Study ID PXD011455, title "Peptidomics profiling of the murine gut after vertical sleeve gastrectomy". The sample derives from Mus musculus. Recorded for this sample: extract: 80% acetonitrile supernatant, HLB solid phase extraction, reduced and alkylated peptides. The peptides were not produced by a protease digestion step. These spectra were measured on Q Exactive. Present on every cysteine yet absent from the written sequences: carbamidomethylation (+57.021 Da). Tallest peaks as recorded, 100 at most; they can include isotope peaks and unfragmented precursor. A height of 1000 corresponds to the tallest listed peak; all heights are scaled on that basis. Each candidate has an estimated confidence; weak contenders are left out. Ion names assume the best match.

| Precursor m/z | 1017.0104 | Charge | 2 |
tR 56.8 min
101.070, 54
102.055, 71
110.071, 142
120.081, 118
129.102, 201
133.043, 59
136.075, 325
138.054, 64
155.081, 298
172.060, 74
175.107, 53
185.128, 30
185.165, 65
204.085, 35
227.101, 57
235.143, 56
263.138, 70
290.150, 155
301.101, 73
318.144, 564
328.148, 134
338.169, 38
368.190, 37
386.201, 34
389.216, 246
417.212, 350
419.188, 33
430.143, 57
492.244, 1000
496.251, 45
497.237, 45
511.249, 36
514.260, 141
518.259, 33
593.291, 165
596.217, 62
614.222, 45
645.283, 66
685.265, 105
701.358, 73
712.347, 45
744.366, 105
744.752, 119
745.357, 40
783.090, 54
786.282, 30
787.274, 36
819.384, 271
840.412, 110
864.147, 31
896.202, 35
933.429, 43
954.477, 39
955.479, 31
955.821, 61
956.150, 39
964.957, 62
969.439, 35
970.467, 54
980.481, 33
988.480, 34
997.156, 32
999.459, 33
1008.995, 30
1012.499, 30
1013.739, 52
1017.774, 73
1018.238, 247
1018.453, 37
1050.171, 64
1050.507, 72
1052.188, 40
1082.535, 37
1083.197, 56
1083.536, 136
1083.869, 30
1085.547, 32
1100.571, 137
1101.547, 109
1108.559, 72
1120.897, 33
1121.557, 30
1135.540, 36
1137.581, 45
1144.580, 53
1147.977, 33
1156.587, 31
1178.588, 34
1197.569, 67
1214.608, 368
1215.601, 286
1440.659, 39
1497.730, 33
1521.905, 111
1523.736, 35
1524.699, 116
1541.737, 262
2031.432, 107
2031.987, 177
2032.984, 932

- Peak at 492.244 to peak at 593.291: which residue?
  The residue matching the gap of 101.047 is threonine (T), residue mass 101.048.

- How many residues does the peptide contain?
  Its length is 18 residues.

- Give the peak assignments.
  175.11 y2+ +VG; 338.17 y3+ +Y; 492.24 y5+ +PG; 593.29 y6+ +T; 819.38 y8+ +PE; 933.43 y9+ +N; 386.20 b3+ +[+42.0106]-SKQ; 514.26 b4+ +Q; 840.41 b7+ +PTQ; 1100.57 b9+ +FI; 1214.61 b10+ +N; 1541.74 b13+ +PET; 368.19 b3-H2O+; 496.25 b4-H2O+; 497.24 b4-NH3+; 970.47 b8-NH3+; 1083.54 b9-NH3+; 712.35 b12-NH3++; 1523.74 b13-H2O+; 102.06 a1+; 2032.98 precursor+; 318.14 internal PGY; 328.15 internal PET; 389.22 internal QFI; 417.21 internal PGYV; 419.19 internal TPGY; 645.28 internal PETPGY; 701.36 internal PTQFIN; 101.07 imm. Q; 120.08 imm. F; 136.08 imm. Y; 1215.60 b10+ isotope

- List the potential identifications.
  [+42.0106]-SKQQPTQFINPETPGYVG
Chance of being right: 90%
Competing matches: nothing close

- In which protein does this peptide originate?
  Septin-2 (Septin2, P42208), residues 2 to 19.

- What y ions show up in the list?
  y2, y3, y5, y6, y8 and y9.